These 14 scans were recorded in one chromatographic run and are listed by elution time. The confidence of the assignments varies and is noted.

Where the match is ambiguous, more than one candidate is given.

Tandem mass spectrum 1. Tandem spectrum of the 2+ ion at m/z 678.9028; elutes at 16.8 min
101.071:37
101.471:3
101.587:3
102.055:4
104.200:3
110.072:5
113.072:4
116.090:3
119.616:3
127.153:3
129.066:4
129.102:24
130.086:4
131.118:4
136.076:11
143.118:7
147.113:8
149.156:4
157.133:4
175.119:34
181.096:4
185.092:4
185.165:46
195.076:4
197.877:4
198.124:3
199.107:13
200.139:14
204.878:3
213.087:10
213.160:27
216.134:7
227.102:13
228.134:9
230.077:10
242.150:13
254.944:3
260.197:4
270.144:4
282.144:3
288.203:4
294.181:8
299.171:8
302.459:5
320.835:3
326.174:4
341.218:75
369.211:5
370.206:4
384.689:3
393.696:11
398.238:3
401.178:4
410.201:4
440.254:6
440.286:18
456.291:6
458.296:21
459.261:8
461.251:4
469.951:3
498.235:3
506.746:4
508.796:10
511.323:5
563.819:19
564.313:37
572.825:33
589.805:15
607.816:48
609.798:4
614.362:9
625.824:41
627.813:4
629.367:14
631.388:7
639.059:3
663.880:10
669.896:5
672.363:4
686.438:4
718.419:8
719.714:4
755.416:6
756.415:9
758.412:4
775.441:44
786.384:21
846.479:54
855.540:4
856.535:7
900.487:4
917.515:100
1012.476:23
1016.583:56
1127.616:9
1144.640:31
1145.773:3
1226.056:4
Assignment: VIQVAAGSSNLK[Methyl]R (prob. 85%)
Matched peaks:
Imm-Q: 101.071
int. AG: 129.066
y1: 175.119
a2: 185.165
int. QV-CO: 200.139
b2: 213.160
int. QV: 228.134
int. IQ: 242.150
int. QVA: 299.171
b3: 341.218
int. QVAA: 370.206
b4: 440.286
y9 2+: 459.261
y10 2+: 508.796
b5: 511.323
y11-H2O 2+: 563.819
y11-NH3 2+: 564.313
y11 2+: 572.825
y5-NH3: 614.362
y12 2+: 629.367
y5: 631.388
prec-H2O 2+: 669.896
y6: 718.419
y7-NH3: 758.412
y7: 775.441
y8: 846.479
y9-NH3: 900.487
y9: 917.515
y10: 1016.583
y11-NH3: 1127.616
y11: 1144.640

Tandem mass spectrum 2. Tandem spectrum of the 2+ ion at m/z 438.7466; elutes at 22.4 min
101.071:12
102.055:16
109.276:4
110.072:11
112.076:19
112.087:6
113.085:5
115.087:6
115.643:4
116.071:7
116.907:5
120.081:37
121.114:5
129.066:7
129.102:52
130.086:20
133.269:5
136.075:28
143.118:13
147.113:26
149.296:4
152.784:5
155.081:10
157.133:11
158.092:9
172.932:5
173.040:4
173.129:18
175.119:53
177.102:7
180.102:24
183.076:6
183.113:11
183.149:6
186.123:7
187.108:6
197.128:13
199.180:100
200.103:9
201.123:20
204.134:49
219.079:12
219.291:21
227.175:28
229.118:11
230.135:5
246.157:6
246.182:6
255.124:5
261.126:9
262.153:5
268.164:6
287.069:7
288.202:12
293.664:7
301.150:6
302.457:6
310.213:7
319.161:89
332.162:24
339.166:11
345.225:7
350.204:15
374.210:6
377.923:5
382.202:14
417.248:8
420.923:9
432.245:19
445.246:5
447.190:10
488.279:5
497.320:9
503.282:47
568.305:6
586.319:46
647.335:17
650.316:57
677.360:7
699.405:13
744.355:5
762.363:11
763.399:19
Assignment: ILM[Oxidation]AIN[Deamidated]GK (prob. 99%)
Matched peaks:
y1-H2O: 129.102
y1-NH3: 130.086
y1: 147.113
y2-H2O: 186.123
y2-NH3: 187.108
a2: 199.180
y2: 204.134
b2: 227.175
y3-H2O: 301.150
b3-CH4SO: 310.213
y3: 319.161
int. LM[Oxidation]A: 332.162
y7-CH4SO 2+: 350.204
b3: 374.210
y7 2+: 382.202
y4: 432.245
b4: 445.246
int. M[Oxidation]AIN[Deamidated]: 447.190
y5: 503.282
y6-CH4SO: 586.319
y6: 650.316
y7-CH4SO: 699.405
y7: 763.399

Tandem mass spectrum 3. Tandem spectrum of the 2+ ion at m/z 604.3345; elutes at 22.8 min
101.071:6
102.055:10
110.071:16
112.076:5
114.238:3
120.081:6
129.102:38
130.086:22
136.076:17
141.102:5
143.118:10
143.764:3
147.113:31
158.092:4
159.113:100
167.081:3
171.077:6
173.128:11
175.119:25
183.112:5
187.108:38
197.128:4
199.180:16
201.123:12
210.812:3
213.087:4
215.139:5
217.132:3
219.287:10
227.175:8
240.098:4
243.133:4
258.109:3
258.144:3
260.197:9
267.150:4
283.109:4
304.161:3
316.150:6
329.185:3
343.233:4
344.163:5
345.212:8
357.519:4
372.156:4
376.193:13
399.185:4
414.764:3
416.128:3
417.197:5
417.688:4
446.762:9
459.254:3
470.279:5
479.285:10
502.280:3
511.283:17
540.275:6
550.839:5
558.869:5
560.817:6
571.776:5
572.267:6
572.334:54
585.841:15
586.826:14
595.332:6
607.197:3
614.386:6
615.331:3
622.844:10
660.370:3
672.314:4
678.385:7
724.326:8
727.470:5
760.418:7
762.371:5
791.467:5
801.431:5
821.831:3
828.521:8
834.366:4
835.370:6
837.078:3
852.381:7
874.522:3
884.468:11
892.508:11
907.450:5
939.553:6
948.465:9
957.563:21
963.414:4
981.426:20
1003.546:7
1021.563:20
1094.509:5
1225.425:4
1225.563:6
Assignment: SVETLK[Methyl]EM[Oxidation]IK (prob. 75%); or SVETLKE[Methyl]M[Oxidation]IK (prob. 15%)
The fragments leave the site open.
Matched peaks under the best match:
Imm-E: 102.055
y1-H2O: 129.102
y1-NH3: 130.086
y1: 147.113
a2: 159.113
b2: 187.108
y2: 260.197
b3: 316.150
y3-CH4SO: 343.233
b4-H2O: 399.185
y7-CH4SO 2+: 414.764
b4: 417.197
y7 2+: 446.762
y8-CH4SO 2+: 479.285
y8-H2O 2+: 502.280
y8 2+: 511.283
y9 2+: 560.817
prec-CH4SO 2+: 572.334
prec-H2O 2+: 595.332
y5-CH4SO: 614.386
y5-H2O: 660.370
y5: 678.385
y6-CH4SO: 727.470
y6: 791.467
b7: 801.431
y7-CH4SO: 828.521
b8-CH4SO: 884.468
y7: 892.508
b8: 948.465
y8-CH4SO: 957.563
y8-H2O: 1003.546
y8: 1021.563

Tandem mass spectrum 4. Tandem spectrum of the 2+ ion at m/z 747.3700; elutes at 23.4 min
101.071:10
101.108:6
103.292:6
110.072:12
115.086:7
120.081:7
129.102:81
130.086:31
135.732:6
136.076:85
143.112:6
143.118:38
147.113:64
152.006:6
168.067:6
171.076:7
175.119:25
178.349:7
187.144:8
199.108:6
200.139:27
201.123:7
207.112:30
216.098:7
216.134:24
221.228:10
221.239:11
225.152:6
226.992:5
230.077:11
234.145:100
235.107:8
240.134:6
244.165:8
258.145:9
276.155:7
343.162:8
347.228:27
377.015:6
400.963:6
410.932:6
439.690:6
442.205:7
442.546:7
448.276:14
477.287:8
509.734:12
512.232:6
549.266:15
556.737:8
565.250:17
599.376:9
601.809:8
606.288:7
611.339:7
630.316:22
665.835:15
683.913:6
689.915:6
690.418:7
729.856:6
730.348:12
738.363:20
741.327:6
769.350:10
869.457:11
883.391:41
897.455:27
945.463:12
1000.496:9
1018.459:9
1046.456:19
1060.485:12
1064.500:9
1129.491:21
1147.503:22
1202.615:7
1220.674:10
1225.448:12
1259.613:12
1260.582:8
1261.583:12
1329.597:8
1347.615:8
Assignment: YAGK[Methyl]DGYNYTLSK (prob. 90%)
Matched peaks:
Imm-K: 101.108
y1-H2O: 129.102
y1-NH3: 130.086
Imm-Y: 136.076
y1: 147.113
int. GK[Methyl]: 200.139
int. LS: 201.123
a2: 207.112
y2-H2O: 216.134
y2: 234.145
b2: 235.107
int. K[Methyl]D: 258.145
y3: 347.228
b8 2+: 442.205
y4: 448.276
b5: 549.266
b10-H2O 2+: 565.250
y10 2+: 601.809
b6: 606.288
y5: 611.339
y11 2+: 630.316
y12 2+: 665.835
prec-H2O 2+: 738.363
b7: 769.350
b8: 883.391
y8: 945.463
a9: 1018.459
b9: 1046.456
y9: 1060.485
b10-H2O: 1129.491
b10: 1147.503
y11: 1259.613
b11: 1260.582
b11 iso1: 1261.583
b12: 1347.615

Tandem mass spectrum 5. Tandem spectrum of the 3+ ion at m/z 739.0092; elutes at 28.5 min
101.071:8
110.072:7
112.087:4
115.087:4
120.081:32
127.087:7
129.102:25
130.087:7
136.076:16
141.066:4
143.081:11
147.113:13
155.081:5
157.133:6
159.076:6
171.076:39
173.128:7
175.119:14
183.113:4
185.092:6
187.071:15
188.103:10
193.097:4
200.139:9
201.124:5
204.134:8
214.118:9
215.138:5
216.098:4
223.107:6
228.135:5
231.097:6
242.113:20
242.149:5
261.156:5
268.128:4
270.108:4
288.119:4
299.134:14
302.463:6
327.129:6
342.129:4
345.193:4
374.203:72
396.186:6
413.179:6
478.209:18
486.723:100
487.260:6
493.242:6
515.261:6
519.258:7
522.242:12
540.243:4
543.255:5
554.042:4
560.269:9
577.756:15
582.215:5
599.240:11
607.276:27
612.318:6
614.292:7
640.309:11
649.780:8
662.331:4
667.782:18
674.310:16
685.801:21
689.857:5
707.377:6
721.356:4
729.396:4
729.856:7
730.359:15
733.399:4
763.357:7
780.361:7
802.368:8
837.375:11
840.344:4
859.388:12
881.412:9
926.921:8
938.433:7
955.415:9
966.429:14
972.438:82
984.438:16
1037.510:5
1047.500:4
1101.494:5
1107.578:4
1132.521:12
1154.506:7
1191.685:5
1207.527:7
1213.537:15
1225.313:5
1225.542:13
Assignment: unidentified

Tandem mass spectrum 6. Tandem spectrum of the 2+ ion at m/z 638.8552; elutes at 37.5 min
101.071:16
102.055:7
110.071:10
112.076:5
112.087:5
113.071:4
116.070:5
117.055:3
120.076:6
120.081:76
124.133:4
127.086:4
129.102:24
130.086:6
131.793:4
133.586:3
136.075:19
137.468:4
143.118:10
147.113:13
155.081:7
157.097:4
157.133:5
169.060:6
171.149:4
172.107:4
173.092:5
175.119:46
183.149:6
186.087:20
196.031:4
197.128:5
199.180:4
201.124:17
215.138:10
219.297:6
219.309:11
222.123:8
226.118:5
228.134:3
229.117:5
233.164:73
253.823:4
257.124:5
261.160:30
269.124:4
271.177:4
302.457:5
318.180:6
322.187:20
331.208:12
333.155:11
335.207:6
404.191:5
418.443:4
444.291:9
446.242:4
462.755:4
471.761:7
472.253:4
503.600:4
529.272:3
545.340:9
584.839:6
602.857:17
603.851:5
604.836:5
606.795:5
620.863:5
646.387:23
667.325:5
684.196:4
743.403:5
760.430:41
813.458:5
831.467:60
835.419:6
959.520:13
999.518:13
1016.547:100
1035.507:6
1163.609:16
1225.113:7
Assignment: IFGQANTTLK[Formyl]R (prob. 90%)
Matched peaks:
Imm-Q: 101.071
Imm-R-NH3: 112.087
Imm-F: 120.081
y1: 175.119
int. GQ: 186.087
int. TL-H2O: 197.128
int. TL: 215.138
a2: 233.164
int. GQA: 257.124
b2: 261.160
b3: 318.180
y2: 331.208
int. FGQ: 333.155
int. FGQA: 404.191
y3: 444.291
b4: 446.242
y4: 545.340
y5: 646.387
y6-NH3: 743.403
y6: 760.430
y7-H2O: 813.458
y7: 831.467
y8: 959.520
y9-NH3: 999.518
y9: 1016.547
y10: 1163.609

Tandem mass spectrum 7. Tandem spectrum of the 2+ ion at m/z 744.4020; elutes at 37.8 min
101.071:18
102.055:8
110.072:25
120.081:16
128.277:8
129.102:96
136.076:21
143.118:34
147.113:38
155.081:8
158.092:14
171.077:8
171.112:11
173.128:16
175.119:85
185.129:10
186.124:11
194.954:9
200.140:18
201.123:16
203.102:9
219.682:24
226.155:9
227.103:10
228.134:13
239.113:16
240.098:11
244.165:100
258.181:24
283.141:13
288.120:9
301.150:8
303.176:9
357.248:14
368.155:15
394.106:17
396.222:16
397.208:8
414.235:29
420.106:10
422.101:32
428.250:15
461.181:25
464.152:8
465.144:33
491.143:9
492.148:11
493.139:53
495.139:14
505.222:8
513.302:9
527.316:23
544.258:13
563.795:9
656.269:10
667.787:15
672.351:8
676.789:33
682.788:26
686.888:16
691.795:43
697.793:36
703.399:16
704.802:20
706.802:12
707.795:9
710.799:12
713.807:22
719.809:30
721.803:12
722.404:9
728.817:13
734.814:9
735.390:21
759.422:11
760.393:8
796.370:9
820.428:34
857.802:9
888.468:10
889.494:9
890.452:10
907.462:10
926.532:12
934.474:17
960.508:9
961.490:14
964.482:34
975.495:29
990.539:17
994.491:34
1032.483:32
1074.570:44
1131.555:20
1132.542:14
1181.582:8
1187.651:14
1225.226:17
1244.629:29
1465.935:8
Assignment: none found

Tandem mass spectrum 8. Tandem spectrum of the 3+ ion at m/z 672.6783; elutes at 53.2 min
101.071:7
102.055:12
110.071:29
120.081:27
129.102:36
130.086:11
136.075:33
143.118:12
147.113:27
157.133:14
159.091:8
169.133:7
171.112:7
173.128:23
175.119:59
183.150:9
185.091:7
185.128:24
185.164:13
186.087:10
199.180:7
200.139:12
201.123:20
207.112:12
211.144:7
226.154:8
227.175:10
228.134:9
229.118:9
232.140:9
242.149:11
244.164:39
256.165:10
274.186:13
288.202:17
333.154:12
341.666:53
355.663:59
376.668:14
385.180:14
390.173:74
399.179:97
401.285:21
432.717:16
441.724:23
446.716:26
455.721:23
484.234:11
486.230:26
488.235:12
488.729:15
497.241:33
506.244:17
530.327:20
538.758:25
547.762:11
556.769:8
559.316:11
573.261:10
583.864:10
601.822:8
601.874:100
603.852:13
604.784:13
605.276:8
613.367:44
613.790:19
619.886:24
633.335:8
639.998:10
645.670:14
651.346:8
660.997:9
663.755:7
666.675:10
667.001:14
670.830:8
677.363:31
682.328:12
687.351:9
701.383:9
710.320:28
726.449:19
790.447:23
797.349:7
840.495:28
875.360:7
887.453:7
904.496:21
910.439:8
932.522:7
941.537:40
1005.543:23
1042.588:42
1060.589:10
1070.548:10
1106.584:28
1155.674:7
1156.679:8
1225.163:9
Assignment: NNK[Methyl]DSHSLTTNIM[Oxidation]EILR (prob. 70%); or NNKD[Methyl]SHSLTTNIM[Oxidation]EILR (prob. 10%)
The fragments leave the site open.
Matched peaks under the best match:
Imm-E: 102.055
Imm-H: 110.071
int. SL-CO: 173.128
y1: 175.119
int. IL-CO: 199.180
int. NI-CO: 200.139
int. SL: 201.123
int. IL: 227.175
int. NI: 228.134
y2: 288.202
b6 2+: 355.663
b7-H2O 2+: 390.173
b7 2+: 399.179
y3: 401.285
b8-H2O 2+: 446.716
b8 2+: 455.721
b4: 486.230
b9-H2O 2+: 497.241
b9 2+: 506.244
y4: 530.327
b10-H2O 2+: 547.762
b10 2+: 556.769
b5: 573.261
y10-NH3 2+: 601.822
b11-H2O 2+: 604.784
b11-NH3 2+: 605.276
y5-CH4SO: 613.367
b11 2+: 613.790
prec-CH4SO 3+: 651.346
prec-H2O 3+: 666.675
prec-NH3 3+: 667.001
y5: 677.363
a6: 682.328
b6: 710.320
y6-CH4SO: 726.449
y6: 790.447
b7: 797.349
y7-CH4SO: 840.495
y7: 904.496
b8: 910.439
y8-CH4SO: 941.537
y8: 1005.543
y9-CH4SO: 1042.588
y9: 1106.584
y10-CH4SO: 1155.674
y10-CH4SO iso1: 1156.679

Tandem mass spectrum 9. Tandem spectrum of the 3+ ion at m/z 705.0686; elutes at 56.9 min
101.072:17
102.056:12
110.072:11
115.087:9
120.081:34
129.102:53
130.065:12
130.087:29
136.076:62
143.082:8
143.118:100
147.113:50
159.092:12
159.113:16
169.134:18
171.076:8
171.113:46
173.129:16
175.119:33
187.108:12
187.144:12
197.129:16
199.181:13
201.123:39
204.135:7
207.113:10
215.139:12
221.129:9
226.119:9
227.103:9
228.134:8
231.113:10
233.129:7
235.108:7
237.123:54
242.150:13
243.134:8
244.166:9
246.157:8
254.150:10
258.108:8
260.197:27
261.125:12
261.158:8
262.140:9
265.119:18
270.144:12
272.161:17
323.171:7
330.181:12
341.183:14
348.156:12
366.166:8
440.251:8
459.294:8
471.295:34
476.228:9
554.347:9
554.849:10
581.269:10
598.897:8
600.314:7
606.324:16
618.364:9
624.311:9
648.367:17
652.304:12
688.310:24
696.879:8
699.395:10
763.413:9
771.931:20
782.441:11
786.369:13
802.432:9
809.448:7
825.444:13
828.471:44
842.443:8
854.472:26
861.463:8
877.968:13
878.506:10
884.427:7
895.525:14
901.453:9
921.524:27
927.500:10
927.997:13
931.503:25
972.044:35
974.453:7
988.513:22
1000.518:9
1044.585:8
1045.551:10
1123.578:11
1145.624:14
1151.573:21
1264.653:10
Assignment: GLTSVINQK[Methyl]LKDDEVAQLK (prob. 70%)
Matched peaks:
Imm-Q: 101.072
Imm-E: 102.056
y1-H2O: 129.102
y1-NH3: 130.087
a2: 143.118
y1: 147.113
b2: 171.113
a3: 244.166
b3-H2O: 254.150
y2: 260.197
b3: 272.161
b4-H2O: 341.183
b5-H2O: 440.251
y4: 459.294
y17 3+: 648.367
prec-NH3 3+: 699.395
y13-NH3 2+: 763.413
y13 2+: 771.931
y7: 802.432
y14 2+: 828.471
b16-H2O 2+: 854.472
y16 2+: 921.524
b17 2+: 927.500
b17 2+ iso1: 927.997
y17 2+: 972.044
y9: 1045.551

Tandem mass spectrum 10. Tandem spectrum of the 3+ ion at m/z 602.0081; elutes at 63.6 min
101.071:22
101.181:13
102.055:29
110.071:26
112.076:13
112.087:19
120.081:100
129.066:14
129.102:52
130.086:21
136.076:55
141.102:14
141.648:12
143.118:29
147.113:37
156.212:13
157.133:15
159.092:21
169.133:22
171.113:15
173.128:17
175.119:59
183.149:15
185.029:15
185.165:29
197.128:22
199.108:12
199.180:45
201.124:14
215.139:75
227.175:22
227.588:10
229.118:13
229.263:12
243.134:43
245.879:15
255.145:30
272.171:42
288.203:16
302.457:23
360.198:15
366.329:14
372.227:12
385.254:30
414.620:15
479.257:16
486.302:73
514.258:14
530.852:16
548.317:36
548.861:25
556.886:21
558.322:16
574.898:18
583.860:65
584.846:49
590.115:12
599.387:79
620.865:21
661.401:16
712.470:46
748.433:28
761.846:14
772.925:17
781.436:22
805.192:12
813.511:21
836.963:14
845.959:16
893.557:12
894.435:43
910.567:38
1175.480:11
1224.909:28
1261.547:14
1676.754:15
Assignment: LEM[Oxidation]SK[Methyl]FQPTLLTLPR (prob. 85%)
Matched peaks:
Imm-Q: 101.071
Imm-E: 102.055
Imm-R-NH3: 112.087
Imm-F: 120.081
int. PT-CO: 171.113
y1: 175.119
int. PT: 199.108
int. LL-CO: 199.180
a2: 215.139
int. LL: 227.175
b2: 243.134
y2-NH3: 255.145
y2: 272.171
y3: 385.254
y4: 486.302
y5: 599.387
y6: 712.470
y13-NH3 2+: 772.925
y13 2+: 781.436
y7: 813.511
y14-H2O 2+: 836.963
y14 2+: 845.959
b7: 894.435
y8: 910.567

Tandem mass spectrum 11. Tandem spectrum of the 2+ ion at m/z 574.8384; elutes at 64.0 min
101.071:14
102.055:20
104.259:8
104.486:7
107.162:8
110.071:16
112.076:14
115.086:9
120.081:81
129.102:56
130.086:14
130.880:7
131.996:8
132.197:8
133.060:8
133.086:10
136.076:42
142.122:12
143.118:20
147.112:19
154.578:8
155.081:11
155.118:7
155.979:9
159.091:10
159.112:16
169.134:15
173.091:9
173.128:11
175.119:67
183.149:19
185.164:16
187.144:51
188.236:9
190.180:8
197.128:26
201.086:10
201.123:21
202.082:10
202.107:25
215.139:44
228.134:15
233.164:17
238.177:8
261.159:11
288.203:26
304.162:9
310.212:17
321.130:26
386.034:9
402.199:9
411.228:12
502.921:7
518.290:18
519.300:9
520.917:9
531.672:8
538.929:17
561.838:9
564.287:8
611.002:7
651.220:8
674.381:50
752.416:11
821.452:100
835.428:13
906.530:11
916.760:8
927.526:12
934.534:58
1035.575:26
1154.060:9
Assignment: LTIFK[Formyl]TELR (prob. 90%)
Matched peaks:
Imm-E: 102.055
Imm-F: 120.081
y1: 175.119
a2: 187.144
b2-H2O: 197.128
b2: 215.139
int. IF-CO: 233.164
int. IF: 261.159
y2: 288.203
b3-H2O: 310.212
y6 2+: 411.228
y4: 518.290
y5: 674.381
y6: 821.452
y7: 934.534
y8: 1035.575

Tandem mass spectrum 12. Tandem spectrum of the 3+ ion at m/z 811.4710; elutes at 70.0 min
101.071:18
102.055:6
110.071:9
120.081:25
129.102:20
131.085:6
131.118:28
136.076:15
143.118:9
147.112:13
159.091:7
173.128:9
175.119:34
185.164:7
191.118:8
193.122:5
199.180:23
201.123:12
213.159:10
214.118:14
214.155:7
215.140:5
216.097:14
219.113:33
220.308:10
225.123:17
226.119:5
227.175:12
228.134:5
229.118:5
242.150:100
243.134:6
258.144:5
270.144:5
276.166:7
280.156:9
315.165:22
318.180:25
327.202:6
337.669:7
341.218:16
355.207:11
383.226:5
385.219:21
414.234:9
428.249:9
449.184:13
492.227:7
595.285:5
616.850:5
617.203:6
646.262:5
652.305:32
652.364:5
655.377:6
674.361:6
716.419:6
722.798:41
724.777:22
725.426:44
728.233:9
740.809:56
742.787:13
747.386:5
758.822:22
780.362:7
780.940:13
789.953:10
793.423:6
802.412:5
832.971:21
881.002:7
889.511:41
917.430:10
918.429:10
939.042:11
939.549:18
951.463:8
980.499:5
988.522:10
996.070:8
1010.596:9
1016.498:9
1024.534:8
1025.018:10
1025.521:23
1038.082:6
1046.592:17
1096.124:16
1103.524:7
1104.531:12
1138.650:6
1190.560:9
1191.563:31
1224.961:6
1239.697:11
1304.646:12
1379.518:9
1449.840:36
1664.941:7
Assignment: LQVTNVLSQPLTQATVK[Methyl]LEHAK (prob. 70%); or LQVTNVLSQPLTQATVKLE[Methyl]HAK (prob. 15%)
The fragments leave the site open.
Matched peaks under the best match:
Imm-Q: 101.071
Imm-E: 102.055
Imm-H: 110.071
y1-H2O: 129.102
y1: 147.112
y2-NH3: 201.123
a2: 214.155
b2-NH3: 225.123
b2: 242.150
int. VTN: 315.165
int. NVL: 327.202
b3: 341.218
y3: 355.207
int. VTNV: 414.234
int. TNVL: 428.249
b6: 655.377
y13-H2O 2+: 716.419
y13 2+: 725.426
y14-NH3 2+: 780.940
y15 2+: 832.971
y16-NH3 2+: 881.002
y16 2+: 889.511
y17 2+: 939.042
y8: 939.549
y18 2+: 996.070
y9: 1010.596
y19-NH3 2+: 1038.082
y19 2+: 1046.592
y20 2+: 1096.124
y10: 1138.650
y11: 1239.697
y13: 1449.840
y15: 1664.941

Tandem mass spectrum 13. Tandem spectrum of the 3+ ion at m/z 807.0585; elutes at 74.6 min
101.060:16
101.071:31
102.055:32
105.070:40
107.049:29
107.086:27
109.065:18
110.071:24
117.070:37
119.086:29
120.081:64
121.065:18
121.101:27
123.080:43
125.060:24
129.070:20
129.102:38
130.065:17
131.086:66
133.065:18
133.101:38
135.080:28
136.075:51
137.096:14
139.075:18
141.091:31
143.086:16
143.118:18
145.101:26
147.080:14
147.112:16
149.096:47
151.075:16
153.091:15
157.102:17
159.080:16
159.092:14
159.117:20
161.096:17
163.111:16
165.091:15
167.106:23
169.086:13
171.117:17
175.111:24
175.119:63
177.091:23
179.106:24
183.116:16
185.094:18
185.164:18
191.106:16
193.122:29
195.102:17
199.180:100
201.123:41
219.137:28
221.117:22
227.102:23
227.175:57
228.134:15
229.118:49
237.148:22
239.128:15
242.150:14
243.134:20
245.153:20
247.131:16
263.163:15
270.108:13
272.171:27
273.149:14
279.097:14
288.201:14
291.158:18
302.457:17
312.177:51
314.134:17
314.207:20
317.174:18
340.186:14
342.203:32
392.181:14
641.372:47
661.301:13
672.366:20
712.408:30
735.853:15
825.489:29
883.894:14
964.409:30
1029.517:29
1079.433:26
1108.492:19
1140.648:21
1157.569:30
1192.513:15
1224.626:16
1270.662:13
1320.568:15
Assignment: LISPELANM[Oxidation]IQIDSSEFSDHR as its M+1 isotope (prob. 55%); or LISPELAN[Deamidated]M[Oxidation]IQIDSSEFSDHR (prob. 25%); or LISP[Oxidation]ELANMIQIDSSEFSDHR as its M+1 isotope (prob. 10%)
Matched peaks under the best match:
Imm-Q: 101.071
Imm-E: 102.055
Imm-H: 110.071
Imm-F: 120.081
y1: 175.119
a2: 199.180
b2: 227.175
y2: 312.177
b3: 314.207
y5: 661.301
y8: 964.409
y9: 1079.433
y10: 1192.513
y11: 1320.568

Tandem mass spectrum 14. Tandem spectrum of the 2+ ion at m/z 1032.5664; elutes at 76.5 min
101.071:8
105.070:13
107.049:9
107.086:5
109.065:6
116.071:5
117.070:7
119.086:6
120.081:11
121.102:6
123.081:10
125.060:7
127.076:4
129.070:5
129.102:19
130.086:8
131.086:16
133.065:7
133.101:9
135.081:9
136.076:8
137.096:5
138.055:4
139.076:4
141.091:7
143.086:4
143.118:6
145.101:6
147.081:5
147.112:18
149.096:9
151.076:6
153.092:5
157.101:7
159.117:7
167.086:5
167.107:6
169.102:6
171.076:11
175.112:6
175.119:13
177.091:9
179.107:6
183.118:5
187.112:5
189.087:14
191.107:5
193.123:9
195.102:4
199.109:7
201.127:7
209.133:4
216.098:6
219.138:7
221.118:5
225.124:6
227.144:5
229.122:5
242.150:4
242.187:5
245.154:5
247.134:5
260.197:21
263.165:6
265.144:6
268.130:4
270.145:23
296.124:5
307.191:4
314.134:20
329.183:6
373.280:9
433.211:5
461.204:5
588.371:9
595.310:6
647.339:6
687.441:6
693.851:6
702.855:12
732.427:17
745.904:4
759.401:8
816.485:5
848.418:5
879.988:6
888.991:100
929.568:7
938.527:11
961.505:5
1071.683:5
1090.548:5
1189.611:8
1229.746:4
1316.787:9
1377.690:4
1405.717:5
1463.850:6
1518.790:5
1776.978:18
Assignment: STVPTDFSSAK[Methyl]IEVSQLLK (prob. 90%)
Matched peaks:
Imm-Q: 101.071
Imm-F: 120.081
y1-H2O: 129.102
y1-NH3: 130.086
y1: 147.112
b2-H2O: 171.076
b2: 189.087
y2-H2O: 242.187
y2: 260.197
b3-H2O: 270.145
int. PTD-H2O: 296.124
int. PTD: 314.134
int. SQL: 329.183
y3: 373.280
int. PTDF: 461.204
y5: 588.371
y6: 687.441
y13 2+: 732.427
y7: 816.485
y16-H2O 2+: 879.988
y16 2+: 888.991
y8: 929.568
y17 2+: 938.527
y9: 1071.683
y11: 1229.746
y12: 1316.787
b13: 1377.690
y13: 1463.850
y16: 1776.978

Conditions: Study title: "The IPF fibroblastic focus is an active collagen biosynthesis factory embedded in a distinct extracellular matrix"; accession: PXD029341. Sample organism: Homo sapiens. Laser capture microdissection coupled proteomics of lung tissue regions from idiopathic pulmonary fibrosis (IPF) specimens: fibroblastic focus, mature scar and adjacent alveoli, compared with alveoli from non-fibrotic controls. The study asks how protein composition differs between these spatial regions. Experimental condition: material: lung tissue, laser capture microdissected; clinical group: non-fibrotic control. The enzyme used for digestion was trypsin. MS/MS on Q Exactive HF, fragmentation by HCD.